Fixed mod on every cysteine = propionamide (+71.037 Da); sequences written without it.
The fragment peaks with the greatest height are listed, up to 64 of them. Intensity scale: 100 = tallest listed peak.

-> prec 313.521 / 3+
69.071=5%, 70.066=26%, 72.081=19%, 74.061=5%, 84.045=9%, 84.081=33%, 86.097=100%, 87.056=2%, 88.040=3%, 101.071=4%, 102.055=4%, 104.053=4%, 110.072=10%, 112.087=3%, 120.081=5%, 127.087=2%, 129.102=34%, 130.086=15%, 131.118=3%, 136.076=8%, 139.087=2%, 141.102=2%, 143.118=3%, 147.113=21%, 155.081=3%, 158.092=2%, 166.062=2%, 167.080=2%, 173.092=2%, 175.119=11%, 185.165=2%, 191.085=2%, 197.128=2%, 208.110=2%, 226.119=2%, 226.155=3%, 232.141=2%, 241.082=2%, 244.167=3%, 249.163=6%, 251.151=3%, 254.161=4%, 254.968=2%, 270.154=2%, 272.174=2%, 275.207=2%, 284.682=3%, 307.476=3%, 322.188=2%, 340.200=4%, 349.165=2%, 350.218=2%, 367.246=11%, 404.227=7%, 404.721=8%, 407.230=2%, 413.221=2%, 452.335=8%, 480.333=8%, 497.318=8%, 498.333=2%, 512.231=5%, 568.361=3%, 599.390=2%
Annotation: y1 +K (147.113), y1^2 (74.061), y2 +P (244.167), y4 +PR (497.318), y4^2 (249.163), y5 +A (568.361), y5^2 (284.682), y1-H2O (129.102), y1-NH3 (130.086), y2-H2O (226.155), y6-H2O^2 (340.200), y7-H2O^2 (404.227), y7-NH3^2 (404.721), internal-PR (254.161), immonium P (70.066), immonium E-H2O (84.045), immonium K-NH3 (84.081), immonium L/I (86.097), immonium Q (101.071), immonium E (102.055), immonium R-NH3 (112.087)
Leading candidate: LQEAPRPK
Estimated confidence: favoured, 80%
Other candidates: anything else (outside chance, 20%)
Precursor neutral mass: 937.541 Da

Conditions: The material is from Homo sapiens. Whole-cell lysates of DIPG cells immunoprecipitated with anti-Flag affinity gel, eluates run on SDS-PAGE, Coomassie-stained bands excised, in-gel digested and analysed by LC-MS/MS on a Q Exactive HF; database search against human UniProt at 1% FDR. Experimental condition: material: anti-Flag immunoprecipitate from whole-cell lysate; extract: Flag affinity pull-down, SDS-PAGE gel bands. Digestion of the proteins employed trypsin. The spectra come from Q Exactive HF, and fragmentation was by HCD.